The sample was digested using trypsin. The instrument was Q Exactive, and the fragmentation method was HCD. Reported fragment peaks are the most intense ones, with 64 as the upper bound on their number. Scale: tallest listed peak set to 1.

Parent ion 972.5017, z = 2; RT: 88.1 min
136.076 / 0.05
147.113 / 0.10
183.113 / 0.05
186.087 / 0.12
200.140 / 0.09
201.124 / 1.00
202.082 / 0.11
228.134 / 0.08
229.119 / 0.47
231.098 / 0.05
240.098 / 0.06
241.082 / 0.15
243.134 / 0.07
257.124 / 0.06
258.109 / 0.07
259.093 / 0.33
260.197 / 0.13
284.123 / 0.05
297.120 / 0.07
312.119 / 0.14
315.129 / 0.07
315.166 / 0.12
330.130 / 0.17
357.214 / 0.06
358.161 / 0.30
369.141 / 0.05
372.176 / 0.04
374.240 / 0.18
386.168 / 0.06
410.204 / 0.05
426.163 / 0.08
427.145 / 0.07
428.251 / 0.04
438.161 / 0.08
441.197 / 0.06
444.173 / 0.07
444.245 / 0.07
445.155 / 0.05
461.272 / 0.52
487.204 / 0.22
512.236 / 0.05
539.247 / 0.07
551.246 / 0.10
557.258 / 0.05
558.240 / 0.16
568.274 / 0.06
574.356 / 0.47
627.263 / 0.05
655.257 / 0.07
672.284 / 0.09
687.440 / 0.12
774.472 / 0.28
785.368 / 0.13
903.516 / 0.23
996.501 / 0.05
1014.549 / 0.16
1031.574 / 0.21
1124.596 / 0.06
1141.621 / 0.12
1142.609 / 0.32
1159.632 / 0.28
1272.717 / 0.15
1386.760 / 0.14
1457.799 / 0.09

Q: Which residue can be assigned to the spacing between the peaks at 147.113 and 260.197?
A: Gap of 113.084 observed, consistent with residue mass 113.084 for leucine or isoleucine (L/I).

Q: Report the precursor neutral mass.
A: That works out to 1942.989 Da: (m/z − 1.00728) × 2.

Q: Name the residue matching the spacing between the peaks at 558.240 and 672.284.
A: The two peaks differ by 114.044; this matches asparagine (N), residue mass 114.043.

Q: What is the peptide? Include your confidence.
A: DIEEANIQQESILSNLK
Estimated probability: 0.99
Not ruled out: -

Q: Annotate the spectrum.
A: {"y1": 147.11, "y2": 260.20, "y3": 374.24, "y4": 461.27, "y5": 574.36, "y6": 687.44, "y7": 774.47, "y8": 903.52, "y9": 1031.57, "y10": 1159.63, "y11": 1272.72, "y12": 1386.76, "y13": 1457.80, "b2": 229.12, "b3": 358.16, "b4": 487.20, "b5": 558.24, "b6": 672.28, "b7": 785.37, "y3-NH3": 357.21, "y4-NH3": 444.25, "y9-NH3": 1014.55, "y10-H2O": 1141.62, "y10-NH3": 1142.61, "b6-NH3": 655.26, "a2": 201.12, "int AN": 186.09, "int NI-CO": 200.14, "int SN": 202.08, "int NI": 228.13, "int EE-CO": 231.10, "int QE-H2O": 240.10, "int EE-H2O": 241.08, "int IE": 243.13, "int QQ": 257.12, "int QE": 258.11, "int EE": 259.09, "int EAN-H2O": 297.12, "int EEA-H2O": 312.12, "int EAN": 315.13, "int LSN": 315.17, "int EEA": 330.13, "int IEE": 372.18, "int QQE": 386.17, "int ILSN": 428.25, "int EEAN": 444.17}